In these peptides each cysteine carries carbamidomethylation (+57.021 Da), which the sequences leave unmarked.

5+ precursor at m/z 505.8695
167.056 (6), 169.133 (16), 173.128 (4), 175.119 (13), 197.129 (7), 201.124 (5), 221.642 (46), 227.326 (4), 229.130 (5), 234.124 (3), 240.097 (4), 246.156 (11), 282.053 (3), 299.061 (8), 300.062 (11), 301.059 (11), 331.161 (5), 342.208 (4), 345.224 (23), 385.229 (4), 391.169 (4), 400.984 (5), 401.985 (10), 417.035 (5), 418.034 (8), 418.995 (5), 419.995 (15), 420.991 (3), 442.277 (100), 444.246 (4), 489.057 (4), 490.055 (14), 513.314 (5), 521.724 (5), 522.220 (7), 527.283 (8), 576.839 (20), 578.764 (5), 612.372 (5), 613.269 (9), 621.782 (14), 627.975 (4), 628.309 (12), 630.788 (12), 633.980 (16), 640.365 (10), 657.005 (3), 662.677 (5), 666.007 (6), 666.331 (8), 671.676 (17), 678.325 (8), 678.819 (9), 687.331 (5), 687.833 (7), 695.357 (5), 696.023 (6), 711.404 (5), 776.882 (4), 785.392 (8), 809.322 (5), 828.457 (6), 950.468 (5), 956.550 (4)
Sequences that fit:
#1 QEDMKGHFSISIPVKSDIAPVAR (prob. 90%)
Molecular formula: C111H181N31O34S | Error: +0.1 ppm | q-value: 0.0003
Fragment annotation: 442.277 y4, 221.642 y4^2, 345.224 y3, 576.839 y11^2, 671.676 b18^3, 169.133 int. PV-CO, 633.980 b17^3, 621.782 b11-H2O^2, 175.119 y1, 630.788 b11^2, 246.156 y2, 640.365 int. PVKSDI, 678.819 b12-NH3^2, 527.283 int. PVKSD, 785.392 b14^2, 678.325 b12-H2O^2, 687.833 b12^2 M+1, 197.129 int. PV, 522.220 b9-NH3^2, 828.457 y8, 331.161 int. KSD, 229.130 y2-NH3, 695.357 b19^3, 201.124 int. SI, 950.468 b17^2, 687.331 b12^2, 809.322 b7-NH3, 521.724 b9-H2O^2, 578.764 b10-NH3^2, 513.314 y5, 956.550 y9, 240.097 b2-H2O, 173.128 int. SI-CO, 444.246 int. KSDI, 776.882 b14-NH3^2

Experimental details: Tissue samples come in paired C and N pieces from nine donors (G2–G10), possibly cancer and adjacent normal tissue. Plasma and RB samples were processed in triplicate with additional pretreatment variants (SMSC, RPR). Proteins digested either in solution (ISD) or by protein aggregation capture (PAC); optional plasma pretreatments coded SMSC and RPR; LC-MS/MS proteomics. Conditions of this sample: material: plasma. Digestion of the proteins employed trypsin. Fragmentation method: HCD.